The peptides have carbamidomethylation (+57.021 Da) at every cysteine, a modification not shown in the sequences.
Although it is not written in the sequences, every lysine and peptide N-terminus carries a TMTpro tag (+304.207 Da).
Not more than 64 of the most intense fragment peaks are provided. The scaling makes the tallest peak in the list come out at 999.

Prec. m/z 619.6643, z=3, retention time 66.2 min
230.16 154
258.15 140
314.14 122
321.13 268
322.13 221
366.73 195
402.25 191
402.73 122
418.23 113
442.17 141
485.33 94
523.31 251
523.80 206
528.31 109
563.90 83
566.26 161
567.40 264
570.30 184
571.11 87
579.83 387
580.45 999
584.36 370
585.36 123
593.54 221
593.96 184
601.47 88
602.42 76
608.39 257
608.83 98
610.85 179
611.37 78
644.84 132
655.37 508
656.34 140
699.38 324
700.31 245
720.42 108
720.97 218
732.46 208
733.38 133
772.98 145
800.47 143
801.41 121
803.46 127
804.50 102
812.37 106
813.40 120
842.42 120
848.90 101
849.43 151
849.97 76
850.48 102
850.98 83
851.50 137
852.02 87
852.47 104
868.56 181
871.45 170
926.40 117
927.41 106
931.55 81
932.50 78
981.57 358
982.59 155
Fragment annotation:
y3 +GHT 314.14
y4 +Q 442.17
y5 +Q 570.30
y6 +E 699.38
y7 +L 812.37
y8 +N 926.40
y12++ 655.37
b5 732.46
b6 +A 803.46
b7 +Q 931.55
b8++ +N 523.31
b9++ +L 579.83
b4-H2O 601.47
y5 isotope 571.11
Peptide: VGSALAQNLEQQGHT (0.99)
Modified residues: only the fixed ones; Calculated monoisotopic mass: 1855.9713 Da; Error: -0.1 ppm; Share of listed intensity explained: 24%; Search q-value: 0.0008; Source protein: Trk system potassium uptake protein TrkA (KY5_6008c, A0A291QHN4); Taxon: Streptomyces formicae; Measured neutral mass: 1855.971 Da

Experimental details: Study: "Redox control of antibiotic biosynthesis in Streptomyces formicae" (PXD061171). This one is from Streptomyces formicae. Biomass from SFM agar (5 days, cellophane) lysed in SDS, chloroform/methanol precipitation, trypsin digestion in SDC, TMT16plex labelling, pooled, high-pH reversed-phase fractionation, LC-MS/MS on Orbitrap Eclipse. Sample conditions: material: whole-cell biomass; medium: SFM agar; time: 5 days growth. The digestion used trypsin. Data were collected with CID fragmentation on Orbitrap Eclipse. Fragments were measured at unit resolution, so match them within 0.5 m/z.